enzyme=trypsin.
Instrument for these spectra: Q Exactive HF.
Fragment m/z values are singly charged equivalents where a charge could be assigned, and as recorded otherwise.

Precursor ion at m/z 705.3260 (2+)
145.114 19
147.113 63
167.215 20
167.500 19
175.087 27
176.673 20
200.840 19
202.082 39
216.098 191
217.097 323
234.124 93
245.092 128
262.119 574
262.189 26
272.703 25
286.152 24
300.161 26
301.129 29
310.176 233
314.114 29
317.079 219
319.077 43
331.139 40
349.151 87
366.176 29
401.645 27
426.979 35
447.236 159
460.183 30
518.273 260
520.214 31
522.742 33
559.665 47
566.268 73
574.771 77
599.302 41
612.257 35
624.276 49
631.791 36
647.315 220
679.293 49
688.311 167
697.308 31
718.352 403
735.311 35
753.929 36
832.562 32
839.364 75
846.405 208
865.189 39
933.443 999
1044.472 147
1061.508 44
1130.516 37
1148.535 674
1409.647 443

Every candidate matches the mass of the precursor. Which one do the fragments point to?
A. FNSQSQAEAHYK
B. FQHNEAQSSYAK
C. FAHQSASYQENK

A - FNSQSQAEAHYK.

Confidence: 99%
Assigned peaks: y1 147.11; int NS 202.08; int SQ 216.10; a2 234.12; b2-NH3 245.09; b2 262.12; int HY 301.13; y2 310.18; b3-H2O 331.14; b3 349.15; y3 447.24; b4-NH3 460.18; y4 518.27; y9-NH3++ 522.74; y10++ 574.77; y11++ 631.79; y5 647.32; y6 718.35; y7 846.41; y8 933.44; y9-NH3 1044.47; y9 1061.51; y10-H2O 1130.52; y10 1148.54; prec 1409.65